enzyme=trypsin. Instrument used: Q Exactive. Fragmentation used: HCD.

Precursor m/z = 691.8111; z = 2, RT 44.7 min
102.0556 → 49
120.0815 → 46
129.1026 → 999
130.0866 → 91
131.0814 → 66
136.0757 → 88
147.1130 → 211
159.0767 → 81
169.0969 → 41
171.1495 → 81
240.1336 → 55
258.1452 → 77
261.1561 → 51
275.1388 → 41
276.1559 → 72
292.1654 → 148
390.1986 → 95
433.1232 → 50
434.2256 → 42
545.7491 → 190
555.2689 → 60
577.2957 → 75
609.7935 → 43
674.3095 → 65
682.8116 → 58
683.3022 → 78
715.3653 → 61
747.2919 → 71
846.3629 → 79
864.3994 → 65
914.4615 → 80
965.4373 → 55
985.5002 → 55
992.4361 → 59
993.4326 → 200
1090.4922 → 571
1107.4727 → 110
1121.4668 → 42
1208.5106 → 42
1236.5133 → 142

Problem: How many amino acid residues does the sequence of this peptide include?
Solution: It has 12 residues.

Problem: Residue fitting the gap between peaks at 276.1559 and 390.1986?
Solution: That is a gap of 114.0427, so it matches asparagine (N) (residue mass 114.0429).

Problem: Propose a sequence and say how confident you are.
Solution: SADSDRDVFNEK (prob. 99%)

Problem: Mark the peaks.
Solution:
mz,ion
147.1130,y1
276.1559,y2
390.1986,y3
555.2689,y9++
159.0767,b2
747.2919,b7
846.3629,b8
993.4326,b9
1107.4727,b10
1236.5133,b11
129.1026,y1-H2O
130.0866,y1-NH3
258.1452,y2-H2O
131.0814,a2
965.4373,a9
682.8116,precursor-H2O++
683.3022,precursor-NH3++
102.0556,Imm-E
120.0815,Imm-F

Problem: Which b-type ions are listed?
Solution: b2, b7, b8, b9, b10 and b11.

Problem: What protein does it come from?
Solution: Peptidylprolyl isomerase domain and WD repeat-containing protein 1 (PPWD1, Q96BP3, Homo sapiens), residues 461 to 472 (shared; other genes: 3).

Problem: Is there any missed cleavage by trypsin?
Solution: No cut occurred after R6, so the count is 1.